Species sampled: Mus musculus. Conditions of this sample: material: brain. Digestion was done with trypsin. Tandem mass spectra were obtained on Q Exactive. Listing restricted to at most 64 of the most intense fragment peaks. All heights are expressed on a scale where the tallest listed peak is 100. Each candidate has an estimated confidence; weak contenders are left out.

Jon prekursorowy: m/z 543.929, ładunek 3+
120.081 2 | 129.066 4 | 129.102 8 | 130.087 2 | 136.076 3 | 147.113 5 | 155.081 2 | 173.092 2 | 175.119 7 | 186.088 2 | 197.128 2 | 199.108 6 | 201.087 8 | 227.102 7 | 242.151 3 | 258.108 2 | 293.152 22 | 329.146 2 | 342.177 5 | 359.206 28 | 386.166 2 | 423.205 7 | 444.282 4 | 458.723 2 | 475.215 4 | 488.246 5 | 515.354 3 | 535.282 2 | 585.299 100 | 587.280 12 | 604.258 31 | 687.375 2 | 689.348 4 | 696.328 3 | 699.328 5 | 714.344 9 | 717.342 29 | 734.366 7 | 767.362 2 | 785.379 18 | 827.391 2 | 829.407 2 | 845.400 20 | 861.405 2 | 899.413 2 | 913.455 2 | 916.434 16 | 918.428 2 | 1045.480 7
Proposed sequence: KGSSDELQAEPEPSR [almost certain]
Modified residues: none | Calculated monoisotopic mass: 1628.7642 Da | Intensity explained: 83% | Bond coverage: 9 of 14 | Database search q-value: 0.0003 | Precursor neutral mass: 1628.765 Da | Order taken from the database: K1-D5, P13-S14
Identified fragments:
173.092 AE-CO internal
175.119 y1
199.108 EP-CO internal
201.087 AE internal
227.102 EP internal
242.151 LQ internal
293.152 y5++
329.146 QAE internal
342.177 b4-H2O
359.206 y3
423.205 b8++
458.723 b9++
475.215 b5
488.246 y4
585.299 y5
604.258 b6
689.348 a7
696.328 y6-H2O
699.328 b7-H2O
714.344 y6
717.342 b7
767.362 y7-H2O
785.379 y7
827.391 b8-H2O
845.400 b8
899.413 b9-NH3
916.434 b9
1045.480 b10